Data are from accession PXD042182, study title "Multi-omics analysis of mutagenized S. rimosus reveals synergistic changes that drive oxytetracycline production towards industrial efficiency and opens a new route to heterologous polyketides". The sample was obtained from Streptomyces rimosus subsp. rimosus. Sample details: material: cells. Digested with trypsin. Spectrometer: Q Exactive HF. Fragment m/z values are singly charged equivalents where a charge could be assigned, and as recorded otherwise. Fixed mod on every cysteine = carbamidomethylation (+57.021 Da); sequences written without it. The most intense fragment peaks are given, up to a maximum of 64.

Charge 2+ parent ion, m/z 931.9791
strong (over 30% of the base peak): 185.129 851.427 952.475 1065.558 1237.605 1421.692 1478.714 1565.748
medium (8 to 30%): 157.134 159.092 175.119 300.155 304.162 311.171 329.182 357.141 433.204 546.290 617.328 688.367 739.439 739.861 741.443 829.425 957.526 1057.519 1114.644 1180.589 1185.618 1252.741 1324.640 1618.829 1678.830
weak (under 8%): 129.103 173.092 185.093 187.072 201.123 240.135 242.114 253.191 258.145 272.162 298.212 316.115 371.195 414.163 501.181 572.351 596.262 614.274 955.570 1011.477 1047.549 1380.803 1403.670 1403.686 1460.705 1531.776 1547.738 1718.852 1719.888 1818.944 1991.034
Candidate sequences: {"LALSGPSGDLTYAALEER": "99%"}
Modifications: none
Calculated mass: 1861.9422 Da
Explained intensity: 71%
Cleavages seen: 16 of 17
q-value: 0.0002
Taxon: Streptomyces rimosus
Stretches of unproven order: L1-A2
Annotated peaks: 157.134 a2, 175.119 y1, 185.093 int PS, 185.129 b2, 201.123 int LS, 240.135 int LSG-H2O, 242.114 int SGP, 258.145 int LSG, 272.162 int ALS, 298.212 b3, 304.162 y2, 329.182 int ALSG, 357.141 int PSGD, 433.204 y3, 546.290 y4, 617.328 y5, 688.367 y6, 739.861 y14 2+, 851.427 y7, 952.475 y8, 1047.549 y9-H2O, 1065.558 y9, 1180.589 y10, 1237.605 y11, 1324.640 y12, 1403.686 y13-H2O, 1421.692 y13, 1460.705 y14-H2O, 1478.714 y14, 1547.738 y15-H2O, 1565.748 y15, 1678.830 y16